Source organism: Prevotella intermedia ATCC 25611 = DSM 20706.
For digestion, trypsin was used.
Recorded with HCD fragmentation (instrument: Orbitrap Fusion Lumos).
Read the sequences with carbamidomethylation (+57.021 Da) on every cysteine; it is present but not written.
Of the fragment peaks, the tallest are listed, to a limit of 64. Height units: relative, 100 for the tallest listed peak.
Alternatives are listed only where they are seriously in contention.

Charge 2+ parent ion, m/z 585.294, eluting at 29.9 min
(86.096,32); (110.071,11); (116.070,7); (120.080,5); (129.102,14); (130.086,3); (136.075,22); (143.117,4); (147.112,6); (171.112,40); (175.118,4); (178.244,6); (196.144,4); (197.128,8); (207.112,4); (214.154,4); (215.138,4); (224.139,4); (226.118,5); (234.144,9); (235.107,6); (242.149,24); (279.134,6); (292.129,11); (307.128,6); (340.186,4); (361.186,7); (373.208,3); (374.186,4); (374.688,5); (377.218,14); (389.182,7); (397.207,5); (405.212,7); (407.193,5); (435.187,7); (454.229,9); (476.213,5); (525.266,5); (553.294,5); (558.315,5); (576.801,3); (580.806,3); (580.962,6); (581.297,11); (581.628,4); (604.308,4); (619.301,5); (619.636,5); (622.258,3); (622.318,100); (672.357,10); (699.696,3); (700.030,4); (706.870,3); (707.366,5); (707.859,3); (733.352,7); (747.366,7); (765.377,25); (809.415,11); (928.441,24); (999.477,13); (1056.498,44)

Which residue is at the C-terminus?
Lysine (K).

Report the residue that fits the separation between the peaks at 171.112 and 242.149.
Difference 71.037, in line with alanine (A) (residue mass 71.037).

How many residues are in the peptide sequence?
A total of 11 residues.

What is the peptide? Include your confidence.
* IGAYEPAGYTK 99%

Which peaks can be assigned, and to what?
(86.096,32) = immonium L/I; (110.071,11) = ?; (116.070,7) = ?; (120.080,5) = ?; (129.102,14) = y1-H2O; (130.086,3) = y1-NH3; (136.075,22) = immonium Y; (143.117,4) = a2; (147.112,6) = y1; (171.112,40) = b2; (175.118,4) = ?; (178.244,6) = ?; (196.144,4) = ?; (197.128,8) = ?; (207.112,4) = internal AY-CO; (214.154,4) = a3; (215.138,4) = ?; (224.139,4) = b3-H2O; (226.118,5) = internal PAG; (234.144,9) = ?; (235.107,6) = internal AY; (242.149,24) = b3; (279.134,6) = ?; (292.129,11) = internal GAY; (307.128,6) = ?; (340.186,4) = ?; (361.186,7) = ?; (373.208,3) = ?; (374.186,4) = y7-H2O^2; (374.688,5) = ?; (377.218,14) = a4; (389.182,7) = internal PAGY; (397.207,5) = ?; (405.212,7) = b4; (407.193,5) = ?; (435.187,7) = ?; (454.229,9) = ?; (476.213,5) = ?; (525.266,5) = ?; (553.294,5) = ?; (558.315,5) = ?; (576.801,3) = ?; (580.806,3) = ?; (580.962,6) = ?; (581.297,11) = ?; (581.628,4) = ?; (604.308,4) = ?; (619.301,5) = y6-NH3; (619.636,5) = ?; (622.258,3) = ?; (622.318,100) = ?; (672.357,10) = ?; (699.696,3) = ?; (700.030,4) = ?; (706.870,3) = ?; (707.366,5) = ?; (707.859,3) = ?; (733.352,7) = ?; (747.366,7) = y7-H2O; (765.377,25) = y7; (809.415,11) = ?; (928.441,24) = y8; (999.477,13) = y9; (1056.498,44) = y10